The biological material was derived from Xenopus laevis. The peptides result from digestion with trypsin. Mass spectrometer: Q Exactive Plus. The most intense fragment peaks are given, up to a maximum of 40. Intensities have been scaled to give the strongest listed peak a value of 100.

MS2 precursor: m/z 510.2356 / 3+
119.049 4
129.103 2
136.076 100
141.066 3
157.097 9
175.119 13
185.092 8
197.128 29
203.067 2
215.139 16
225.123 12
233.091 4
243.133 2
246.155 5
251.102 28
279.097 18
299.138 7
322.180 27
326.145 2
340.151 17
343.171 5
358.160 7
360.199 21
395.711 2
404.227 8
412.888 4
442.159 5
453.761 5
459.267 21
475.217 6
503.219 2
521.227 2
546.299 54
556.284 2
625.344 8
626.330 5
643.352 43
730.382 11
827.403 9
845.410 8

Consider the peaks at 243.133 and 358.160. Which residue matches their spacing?
The observed gap, 115.027, agrees with the residue mass of aspartate (D), 115.027.

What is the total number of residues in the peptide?
13 amino acid residues.

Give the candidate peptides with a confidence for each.
1) ELDYYDSPSVNAR - almost certain

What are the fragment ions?
m/z 136.076: immonium Y
m/z 546.299: y5
m/z 643.352: y6
m/z 251.102: internal DY-CO
m/z 322.180: y6++
m/z 459.267: y4
m/z 360.199: y3
m/z 279.097: internal DY
m/z 340.151: b3-H2O
m/z 215.139: a2
m/z 175.119: y1
m/z 225.123: b2-H2O
m/z 730.382: y7
m/z 827.403: y8-H2O
m/z 157.097: internal SP-CO
m/z 845.410: y8
m/z 625.344: y6-H2O
m/z 185.092: internal SP
m/z 358.160: b3
m/z 442.159: internal DYY
m/z 626.330: y6-NH3
m/z 246.155: y2
m/z 343.171: y3-NH3
m/z 243.133: b2
m/z 203.067: internal DS
m/z 521.227: b4

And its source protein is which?
Actinin alpha 4 S homeolog isoform X2 (actn4.S, A0A8J1LN98), residues 475 to 487; number of other genes with the same peptide: 5.

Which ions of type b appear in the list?
b2, b3 and b4.

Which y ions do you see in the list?
y1, y2, y3, y4, y5, y6, y7 and y8.

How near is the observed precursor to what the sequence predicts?
Against the calculated m/z of 510.2353, the error is +0.5 ppm.